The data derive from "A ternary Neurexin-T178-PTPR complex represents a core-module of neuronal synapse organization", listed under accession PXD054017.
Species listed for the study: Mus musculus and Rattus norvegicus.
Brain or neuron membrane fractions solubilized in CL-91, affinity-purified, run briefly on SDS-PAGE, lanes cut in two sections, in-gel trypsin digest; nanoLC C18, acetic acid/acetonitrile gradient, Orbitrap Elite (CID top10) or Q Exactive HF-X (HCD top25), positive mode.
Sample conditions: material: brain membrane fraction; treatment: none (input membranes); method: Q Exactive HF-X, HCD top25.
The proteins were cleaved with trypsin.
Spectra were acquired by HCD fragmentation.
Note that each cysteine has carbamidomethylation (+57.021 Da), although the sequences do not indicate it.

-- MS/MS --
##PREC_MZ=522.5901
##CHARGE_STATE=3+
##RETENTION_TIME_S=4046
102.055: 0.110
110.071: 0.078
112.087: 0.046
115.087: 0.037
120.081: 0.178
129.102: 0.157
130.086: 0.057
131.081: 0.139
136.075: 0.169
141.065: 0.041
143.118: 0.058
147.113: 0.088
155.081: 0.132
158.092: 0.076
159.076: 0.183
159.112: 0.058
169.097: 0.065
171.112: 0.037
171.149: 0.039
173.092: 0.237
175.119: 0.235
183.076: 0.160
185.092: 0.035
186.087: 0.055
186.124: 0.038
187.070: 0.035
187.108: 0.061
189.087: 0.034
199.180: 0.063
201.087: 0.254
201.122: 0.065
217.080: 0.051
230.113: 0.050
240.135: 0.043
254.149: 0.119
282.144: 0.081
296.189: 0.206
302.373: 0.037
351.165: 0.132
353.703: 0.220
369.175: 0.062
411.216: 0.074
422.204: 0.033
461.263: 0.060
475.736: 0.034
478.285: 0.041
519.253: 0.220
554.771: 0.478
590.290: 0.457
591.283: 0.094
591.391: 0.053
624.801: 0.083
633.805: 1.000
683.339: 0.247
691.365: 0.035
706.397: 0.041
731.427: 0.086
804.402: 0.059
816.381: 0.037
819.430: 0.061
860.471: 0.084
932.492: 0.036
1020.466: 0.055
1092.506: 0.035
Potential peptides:
* EAVSAASEDDIFRR, 0.99
PTMs: none
Error: +0.2 ppm
Bonds covered: 11 of 13
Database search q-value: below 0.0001
Precursor neutral mass: 1564.748 Da
Stretches of unproven order: E1-A2, F12-R13
Identified fragments:
- y1, 175.119
- y3, 478.285
- y4^2+, 296.189
- y5, 706.397
- y5^2+, 353.703
- y6^2+, 411.216
- y7^2+, 475.736
- y8^2+, 519.253
- y9^2+, 554.771
- y10^2+, 590.290
- y11^2+, 633.805
- y12^2+, 683.339
- b2, 201.087
- y1-17, 158.092
- y3-17, 461.263
- y6-17, 804.402
- y8-17, 1020.466
- y11-18^2+, 624.801
- b2-18, 183.076
- b3-18, 282.144
- b4-18, 369.175
- a1, 102.055
- a2, 173.092
- int(SA-28), 131.081
- int(SA-18), 141.065
- int(AV-28), 143.118
- int(SA), 159.076
- int(VS-28), 159.112
- int(VS-18), 169.097
- int(AV), 171.112
- int(VS), 187.108
- int(SE-28), 189.087
- int(SE), 217.080
- int(SAA), 230.113
- imm(R-17), 112.087
- imm(F), 120.081